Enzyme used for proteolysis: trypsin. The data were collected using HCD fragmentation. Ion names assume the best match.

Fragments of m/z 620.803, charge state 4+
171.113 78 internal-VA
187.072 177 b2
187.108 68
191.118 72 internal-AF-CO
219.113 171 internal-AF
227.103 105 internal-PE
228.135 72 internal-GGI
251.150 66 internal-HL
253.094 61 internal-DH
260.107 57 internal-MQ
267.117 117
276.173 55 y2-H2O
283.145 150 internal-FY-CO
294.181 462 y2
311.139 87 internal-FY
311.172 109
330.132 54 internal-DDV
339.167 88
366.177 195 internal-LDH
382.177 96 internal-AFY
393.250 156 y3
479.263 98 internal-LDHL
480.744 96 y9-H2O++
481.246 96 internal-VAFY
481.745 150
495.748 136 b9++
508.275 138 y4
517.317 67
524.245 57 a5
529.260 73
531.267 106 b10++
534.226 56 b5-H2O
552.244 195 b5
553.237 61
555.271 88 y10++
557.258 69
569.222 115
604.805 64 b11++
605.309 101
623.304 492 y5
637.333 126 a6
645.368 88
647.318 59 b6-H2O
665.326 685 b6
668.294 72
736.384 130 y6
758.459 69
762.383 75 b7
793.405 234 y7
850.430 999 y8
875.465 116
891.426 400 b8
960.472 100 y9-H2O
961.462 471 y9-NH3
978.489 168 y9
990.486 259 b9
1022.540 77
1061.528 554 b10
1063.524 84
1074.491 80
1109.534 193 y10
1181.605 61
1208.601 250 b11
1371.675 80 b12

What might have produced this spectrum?
GELDHLPEVAFYMQGGIDDVFK 0.99

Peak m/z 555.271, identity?
m/z 555.271: y10++, the last 10 residues (MQGGIDDVFK), charge 2+.

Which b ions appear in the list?
b2, b5, b6, b7, b8, b9, b10, b11 and b12.

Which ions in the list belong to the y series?
y2, y3, y4, y5, y6, y7, y8, y9 and y10.

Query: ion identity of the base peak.
The peak at m/z 850.430 belongs to y8, i.e. the last 8 residues (GGIDDVFK), charge 1+.